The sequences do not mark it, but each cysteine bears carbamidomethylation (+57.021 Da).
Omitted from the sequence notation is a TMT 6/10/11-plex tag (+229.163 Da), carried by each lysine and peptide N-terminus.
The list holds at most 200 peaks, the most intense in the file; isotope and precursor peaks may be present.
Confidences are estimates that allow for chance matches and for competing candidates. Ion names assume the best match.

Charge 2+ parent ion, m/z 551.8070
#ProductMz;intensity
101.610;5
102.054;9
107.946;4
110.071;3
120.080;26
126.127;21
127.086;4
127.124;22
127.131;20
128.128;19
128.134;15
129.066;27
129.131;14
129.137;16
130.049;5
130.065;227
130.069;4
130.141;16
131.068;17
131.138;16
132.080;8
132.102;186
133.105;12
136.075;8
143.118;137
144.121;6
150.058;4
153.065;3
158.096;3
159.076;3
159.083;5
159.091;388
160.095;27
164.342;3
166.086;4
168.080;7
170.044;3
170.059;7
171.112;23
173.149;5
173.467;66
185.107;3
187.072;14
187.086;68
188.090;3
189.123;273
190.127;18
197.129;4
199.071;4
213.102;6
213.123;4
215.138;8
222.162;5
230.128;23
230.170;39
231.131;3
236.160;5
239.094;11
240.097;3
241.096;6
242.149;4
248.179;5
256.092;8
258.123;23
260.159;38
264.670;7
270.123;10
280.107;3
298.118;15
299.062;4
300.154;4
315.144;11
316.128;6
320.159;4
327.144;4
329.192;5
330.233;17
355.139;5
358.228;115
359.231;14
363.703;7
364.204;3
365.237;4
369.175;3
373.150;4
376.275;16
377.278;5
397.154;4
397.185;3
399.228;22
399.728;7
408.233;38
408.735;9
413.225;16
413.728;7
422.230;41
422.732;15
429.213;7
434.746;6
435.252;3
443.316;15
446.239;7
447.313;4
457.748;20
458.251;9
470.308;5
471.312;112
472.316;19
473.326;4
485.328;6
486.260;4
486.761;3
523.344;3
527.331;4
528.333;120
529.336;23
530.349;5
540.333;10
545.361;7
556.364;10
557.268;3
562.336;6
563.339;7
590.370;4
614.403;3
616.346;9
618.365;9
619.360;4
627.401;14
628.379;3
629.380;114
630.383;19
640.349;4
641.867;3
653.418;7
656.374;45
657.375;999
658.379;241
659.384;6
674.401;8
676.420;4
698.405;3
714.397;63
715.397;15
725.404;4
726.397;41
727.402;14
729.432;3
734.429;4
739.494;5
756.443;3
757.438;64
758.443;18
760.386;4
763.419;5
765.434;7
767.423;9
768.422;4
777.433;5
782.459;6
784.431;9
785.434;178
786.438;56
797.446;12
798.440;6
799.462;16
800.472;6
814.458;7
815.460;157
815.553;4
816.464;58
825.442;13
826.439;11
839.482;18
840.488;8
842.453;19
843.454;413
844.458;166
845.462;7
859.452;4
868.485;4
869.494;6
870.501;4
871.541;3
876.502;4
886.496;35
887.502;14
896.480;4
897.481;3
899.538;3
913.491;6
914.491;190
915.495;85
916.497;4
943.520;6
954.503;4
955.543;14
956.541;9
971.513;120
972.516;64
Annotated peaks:
ion	m/z
b4	657.375
b5	843.454
W immonium	159.091
y2	189.123
b4 isotope	658.379
b6	914.491
y1	132.102
b5 isotope	844.458
a5	815.460
b3	528.333
b7	971.513
b1	358.228
a4	629.380
b2	471.312
b6 isotope	915.495
b7 isotope	972.516
a5 isotope	816.464
cleaved tag	230.170
y3	260.159
a6	886.496
W immonium isotope	160.095
int(AG)	129.066
int(WA-CO)	230.128
y2-H2O	171.112
int(WA)	258.123
b3 isotope	529.336
reporter ion	127.124
reporter ion	126.127
reporter ion	127.131
b2 isotope	472.316
a4 isotope	630.383
reporter ion	128.128
y2 isotope	190.127
a1	330.233
reporter ion	130.141
reporter ion	129.137
reporter ion	131.138
int(EW-H2O)	298.118
reporter ion	128.134
a2	443.316
reporter ion	129.131
a6 isotope	887.502
int(GE)	187.072
b1 isotope	359.231
b5-H2O	825.442
y1 isotope	133.105
b5-H2O isotope	826.439
int(WAG)	315.144
E immonium	102.054
b5 2nd isotope	845.462
y4	446.239
b4 2nd isotope	659.384
a7	943.520
int(EW)	316.128
int(GEW-H2O)	355.139
y3-H2O	242.149
b4-NH3	640.349
b6-H2O	896.480
int(LGE)	300.154
b6 2nd isotope	916.497
int(GEW)	373.150
int(WA-CO) isotope	231.131
int(GE-CO)	159.076
y5-H2O	557.268
b6-H2O isotope	897.481
Top hit: QLGEWAGL (confident, 99%)
Modifications: only the fixed ones; Formula: C48[13C]4H80N11[15N]O14; Calculated monoisotopic mass: 1101.6021 Da; Cleavages seen: 7 of 7; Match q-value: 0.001; Source protein: 40S ribosomal protein S12 (CTHT_0070080, G0SHH9); Measured neutral mass: 1101.599 Da; Peptide ends: one end was not made by the enzyme; Order not fixed by the main ion series: none

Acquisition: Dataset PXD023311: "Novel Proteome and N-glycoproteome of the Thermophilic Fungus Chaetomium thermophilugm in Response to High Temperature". Species sampled: Thermochaetoides thermophila. The sample: strain: CGMCC 3.17990; material: mycelium; medium: CCM medium; time: 3 days growth; temperature: 30, 50 and 55 °C mixed in one TMT set; fraction: 2. Cleaved with trypsin. Spectra were recorded on Q Exactive Plus using HCD fragmentation.